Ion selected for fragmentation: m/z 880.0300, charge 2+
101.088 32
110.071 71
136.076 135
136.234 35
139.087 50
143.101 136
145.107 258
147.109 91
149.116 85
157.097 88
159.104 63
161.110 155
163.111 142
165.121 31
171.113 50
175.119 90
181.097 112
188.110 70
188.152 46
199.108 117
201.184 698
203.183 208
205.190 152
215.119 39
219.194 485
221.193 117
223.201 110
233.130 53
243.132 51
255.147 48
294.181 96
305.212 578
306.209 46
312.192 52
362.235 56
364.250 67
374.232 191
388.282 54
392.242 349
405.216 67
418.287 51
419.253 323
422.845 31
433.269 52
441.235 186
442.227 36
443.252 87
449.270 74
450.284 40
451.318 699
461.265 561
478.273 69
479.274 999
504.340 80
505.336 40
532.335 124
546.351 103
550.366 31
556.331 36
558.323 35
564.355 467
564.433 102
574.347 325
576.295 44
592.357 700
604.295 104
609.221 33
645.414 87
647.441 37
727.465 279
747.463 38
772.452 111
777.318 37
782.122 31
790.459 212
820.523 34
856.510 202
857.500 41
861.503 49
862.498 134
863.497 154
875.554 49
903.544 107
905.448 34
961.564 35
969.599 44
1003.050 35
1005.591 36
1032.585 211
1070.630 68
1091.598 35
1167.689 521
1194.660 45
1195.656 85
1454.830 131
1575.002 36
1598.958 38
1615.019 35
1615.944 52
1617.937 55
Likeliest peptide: [iTRAQ8plex]-SSIPTIEYLK[iTRAQ8plex]
Match probability: 0.99
PTMs: an iTRAQ 8-plex tag on the N-terminus and an iTRAQ 8-plex tag on K10
Elemental formula: C67[13C]14H135N17[15N]2O23
Monoisotopic mass: 1758.0389 Da
Explained intensity: 54%
Cleavages seen: 9 of 9
Stretches of unproven order: none
Fragment assignments: 136.076 (imm(Y)); 171.113 (int PT-CO); 181.097 (int PT-H2O); 199.108 (int PT); 243.132 (int IE); 294.181 (int IPT-H2O); 305.212 (intact tag); 312.192 (int IPT); 364.250 (a1); 392.242 (b1); 441.235 (int PTIE); 451.318 (y1); 461.265 (b2-H2O); 479.274 (b2); 564.355 (a3); 574.347 (b3-H2O); 592.357 (b3); 604.295 (int PTIEY); 727.465 (y3); 772.452 (b5-H2O); 790.459 (b5); 856.510 (y4); 875.554 (a6); 903.544 (b6); 969.599 (y5); 1032.585 (b7); 1070.630 (y6); 1167.689 (y7); 1195.656 (b8)

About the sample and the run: The sample was obtained from Phaeodactylum tricornutum. Sample conditions: material: cells. Digested with trypsin. MS used: LTQ Orbitrap Velos.